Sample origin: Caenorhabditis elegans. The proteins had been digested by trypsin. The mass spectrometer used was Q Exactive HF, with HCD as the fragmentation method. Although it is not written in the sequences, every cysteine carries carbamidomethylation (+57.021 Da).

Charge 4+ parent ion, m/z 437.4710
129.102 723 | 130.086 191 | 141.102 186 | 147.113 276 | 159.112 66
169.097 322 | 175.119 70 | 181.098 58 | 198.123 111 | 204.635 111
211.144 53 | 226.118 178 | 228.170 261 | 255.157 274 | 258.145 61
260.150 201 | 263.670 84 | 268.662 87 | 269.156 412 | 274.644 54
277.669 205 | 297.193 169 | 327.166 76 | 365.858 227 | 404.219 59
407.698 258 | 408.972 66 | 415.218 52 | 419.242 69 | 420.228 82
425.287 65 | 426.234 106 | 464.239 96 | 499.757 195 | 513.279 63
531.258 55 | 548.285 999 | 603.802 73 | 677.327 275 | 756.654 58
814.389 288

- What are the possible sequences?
  KVS(+79.97)KEPAIHEQCLK
Certainty: 0.99

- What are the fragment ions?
  y1-H2O: 129.102
y1-NH3: 130.086
internal-PA-CO: 141.102
y1: 147.113
internal-PA: 169.097
b2-NH3: 211.144
b2: 228.170
internal-KE: 258.145
y4++: 274.644
b5-H3PO4++: 277.669
b3-H3PO4: 297.193
y9+++: 365.858
y6++: 407.698
internal-PAIH: 419.242
y3: 420.228
b4-H3PO4: 425.287
internal-KEPA: 426.234
y7++: 464.239
y8++: 499.757
y4-NH3: 531.258
y4: 548.285
y10-H2O++: 603.802
y5: 677.327
y6: 814.389

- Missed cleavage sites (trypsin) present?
  2; cleavage was missed after K1 and K4.

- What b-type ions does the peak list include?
  b2.

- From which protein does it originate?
  PH domain-containing protein (CELE_F22G12.5, A0A0K3AR51), residues 2131 to 2144.